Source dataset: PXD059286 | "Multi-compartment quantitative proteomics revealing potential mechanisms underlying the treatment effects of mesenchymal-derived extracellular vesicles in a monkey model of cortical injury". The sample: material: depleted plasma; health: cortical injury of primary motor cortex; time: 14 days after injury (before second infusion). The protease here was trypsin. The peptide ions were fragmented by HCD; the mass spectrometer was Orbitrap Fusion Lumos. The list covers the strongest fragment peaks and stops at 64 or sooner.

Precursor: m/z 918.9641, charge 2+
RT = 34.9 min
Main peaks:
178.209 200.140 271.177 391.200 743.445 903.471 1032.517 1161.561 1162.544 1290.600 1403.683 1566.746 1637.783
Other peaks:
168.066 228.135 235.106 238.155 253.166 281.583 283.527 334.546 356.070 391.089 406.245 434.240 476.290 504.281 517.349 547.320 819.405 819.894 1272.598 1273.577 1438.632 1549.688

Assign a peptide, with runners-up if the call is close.
AKAYLEEEC(cam)PETLRK [firm]

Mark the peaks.
200.14,b2
235.11,internal AY
253.17,b3-H2O
271.18,b3
406.25,a4
434.24,b4
476.29,internal KAYL
517.35,y4
547.32,b5
743.45,y6
819.41,y13++
903.47,y7
1032.52,y8
1161.56,y9
1272.60,y10-H2O
1273.58,y10-NH3
1290.60,y10
1403.68,y11
1566.75,y12
1637.78,y13

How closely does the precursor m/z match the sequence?
The error is +2.7 ppm, given a calculated m/z of 918.9617.